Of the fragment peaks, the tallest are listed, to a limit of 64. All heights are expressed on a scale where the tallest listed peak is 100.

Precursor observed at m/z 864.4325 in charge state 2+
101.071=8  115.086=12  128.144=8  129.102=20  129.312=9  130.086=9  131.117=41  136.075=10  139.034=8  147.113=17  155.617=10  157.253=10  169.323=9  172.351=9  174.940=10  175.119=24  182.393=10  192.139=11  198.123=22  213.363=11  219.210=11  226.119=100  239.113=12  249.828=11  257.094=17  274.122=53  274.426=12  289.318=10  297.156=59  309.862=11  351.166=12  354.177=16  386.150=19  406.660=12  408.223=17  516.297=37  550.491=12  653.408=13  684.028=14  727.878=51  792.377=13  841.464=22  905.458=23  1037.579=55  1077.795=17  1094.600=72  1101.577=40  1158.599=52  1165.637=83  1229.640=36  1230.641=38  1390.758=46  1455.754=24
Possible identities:
1. LC(cam)PQAGPVLM(ox)EPIMR	confident
Formula: C74H126N20O21S3
Calculated monoisotopic mass: 1726.8569 Da
Bond coverage: 8 of 14
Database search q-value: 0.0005
Organism: Prevotella intermedia
Measured neutral mass: 1726.850 Da
Stretches of unproven order: L1-C2, P3-Q4, P7-V8, M10-E11, P12-M14
Interpreted peaks:
101.071=8[imm(Q)]  115.086=12[unknown]  128.144=8[unknown]  129.102=20[unknown]  129.312=9[unknown]  130.086=9[unknown]  131.117=41[unknown]  136.075=10[unknown]  139.034=8[unknown]  147.113=17[unknown]  155.617=10[unknown]  157.253=10[unknown]  169.323=9[unknown]  172.351=9[unknown]  174.940=10[unknown]  175.119=24[y1]  182.393=10[unknown]  192.139=11[unknown]  198.123=22[unknown]  213.363=11[unknown]  219.210=11[unknown]  226.119=100[int(AGP)]  239.113=12[unknown]  249.828=11[unknown]  257.094=17[unknown]  274.122=53[b2]  274.426=12[unknown]  289.318=10[unknown]  297.156=59[int(PQA)]  309.862=11[unknown]  351.166=12[unknown]  354.177=16[int(PQAG)]  386.150=19[int(C(cam)PQ)]  406.660=12[unknown]  408.223=17[unknown]  516.297=37[y4]  550.491=12[unknown]  653.408=13[unknown]  684.028=14[unknown]  727.878=51[y13(2+)]  792.377=13[y6]  841.464=22[y7-CH4SO]  905.458=23[y7]  1037.579=55[y9-CH4SO]  1077.795=17[unknown]  1094.600=72[y10-CH4SO]  1101.577=40[y9]  1158.599=52[y10]  1165.637=83[y11-CH4SO]  1229.640=36[y11]  1230.641=38[y11 iso1]  1390.758=46[y13-CH4SO]  1455.754=24[unknown]

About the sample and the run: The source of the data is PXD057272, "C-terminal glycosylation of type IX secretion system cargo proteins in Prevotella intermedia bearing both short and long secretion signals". organism=Prevotella intermedia ATCC 25611 = DSM 20706. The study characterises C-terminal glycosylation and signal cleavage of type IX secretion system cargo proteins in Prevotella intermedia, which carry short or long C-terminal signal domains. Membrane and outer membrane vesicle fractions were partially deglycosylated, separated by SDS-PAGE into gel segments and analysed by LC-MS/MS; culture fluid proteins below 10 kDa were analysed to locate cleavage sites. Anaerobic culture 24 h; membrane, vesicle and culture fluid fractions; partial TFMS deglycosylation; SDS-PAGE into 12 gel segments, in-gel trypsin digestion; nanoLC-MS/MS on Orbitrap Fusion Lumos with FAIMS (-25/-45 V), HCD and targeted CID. Conditions of this sample: strain: ATCC 25611; medium: brain-heart infusion and tryptic soy broth with hemin, vitamin K and cysteine; time: 24 h growth. The protein sample was treated with trypsin for digestion. The instrument was Orbitrap Fusion Lumos.